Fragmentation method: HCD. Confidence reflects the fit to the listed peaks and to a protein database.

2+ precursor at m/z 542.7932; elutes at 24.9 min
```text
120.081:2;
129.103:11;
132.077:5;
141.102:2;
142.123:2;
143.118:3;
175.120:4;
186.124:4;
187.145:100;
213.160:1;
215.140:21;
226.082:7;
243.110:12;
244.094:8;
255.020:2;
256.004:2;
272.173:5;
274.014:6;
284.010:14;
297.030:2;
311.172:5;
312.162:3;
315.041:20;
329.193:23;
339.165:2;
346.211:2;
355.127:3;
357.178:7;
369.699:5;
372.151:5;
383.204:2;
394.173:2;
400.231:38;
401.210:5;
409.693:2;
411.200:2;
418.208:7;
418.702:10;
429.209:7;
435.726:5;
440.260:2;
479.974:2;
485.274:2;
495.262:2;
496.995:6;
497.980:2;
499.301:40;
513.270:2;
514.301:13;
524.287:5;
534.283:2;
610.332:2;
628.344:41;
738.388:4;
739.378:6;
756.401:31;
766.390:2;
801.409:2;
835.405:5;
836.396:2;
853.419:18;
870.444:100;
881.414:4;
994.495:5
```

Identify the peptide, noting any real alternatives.
TLNQEVAGPR, probability 99%

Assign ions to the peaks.
175.12 y1 | 187.15 a2 | 215.14 b2 | 243.11 int NQ | 272.17 y2 | 311.17 b3-H2O | 329.19 y3 | 339.17 int QEV-H2O | 357.18 int QEV | 369.70 y7-H2O++ | 372.15 int NQE | 383.20 y4-NH3 | 400.23 y4 | 435.73 y8++ | 499.30 y5 | 534.28 precursor-NH3++ | 610.33 y6-H2O | 628.34 y6 | 738.39 b7-H2O | 739.38 y7-NH3 | 853.42 y8-NH3 | 870.44 y8

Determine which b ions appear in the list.
b2.

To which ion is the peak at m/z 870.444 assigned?
m/z 870.444 is assigned as y8, that is, the last 8 residues (NQEVAGPR), charge 1+.